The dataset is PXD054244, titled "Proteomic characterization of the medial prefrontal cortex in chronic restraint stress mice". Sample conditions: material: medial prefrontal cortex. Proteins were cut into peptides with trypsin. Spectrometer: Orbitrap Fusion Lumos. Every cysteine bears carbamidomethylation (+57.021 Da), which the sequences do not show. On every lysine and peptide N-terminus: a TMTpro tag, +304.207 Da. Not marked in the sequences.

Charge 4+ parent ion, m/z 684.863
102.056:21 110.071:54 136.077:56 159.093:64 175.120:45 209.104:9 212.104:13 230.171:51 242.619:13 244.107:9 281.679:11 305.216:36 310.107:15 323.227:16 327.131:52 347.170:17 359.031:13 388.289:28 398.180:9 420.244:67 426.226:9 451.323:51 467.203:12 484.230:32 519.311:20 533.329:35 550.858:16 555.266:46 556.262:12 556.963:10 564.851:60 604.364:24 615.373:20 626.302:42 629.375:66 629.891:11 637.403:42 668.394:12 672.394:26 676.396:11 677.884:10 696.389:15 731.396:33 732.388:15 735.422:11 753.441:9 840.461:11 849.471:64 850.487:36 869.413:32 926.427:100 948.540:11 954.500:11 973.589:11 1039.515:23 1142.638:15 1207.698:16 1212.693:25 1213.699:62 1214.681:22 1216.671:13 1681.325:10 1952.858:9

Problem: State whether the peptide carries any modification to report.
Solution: Nope.

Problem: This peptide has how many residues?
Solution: It has 19 residues.

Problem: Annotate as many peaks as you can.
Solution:
175.120: y1
347.170: y3
484.230: y4
242.619: y4^2
555.266: y5
626.302: y6
869.413: y8
926.427: y9
1039.515: y10
420.244: b1
533.329: b2
696.389: b3
564.851: b4^2
629.375: b5^2
849.471: b9^2
467.203: y4-17
398.180: y7-17^2
677.884: b6-17^2
840.461: b9-18^2
954.500: b12-17^2
668.394: a3
209.104: internal-AH
212.104: internal-NP
327.131: internal-PND
676.396: internal-KEN
102.056: Imm-E
110.071: Imm-H
136.077: Imm-Y
159.093: Imm-W
305.216: whole tag

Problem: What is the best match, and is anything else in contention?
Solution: DLYKENPNDLGGWAAHGDR, probability 0.90

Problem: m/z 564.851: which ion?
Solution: That peak, m/z 564.851, is b4^2: the first 4 residues (DLYK), charge 2+.

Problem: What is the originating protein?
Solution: Reticulon-3 (Rtn3, Q9ES97), residues 250 to 268.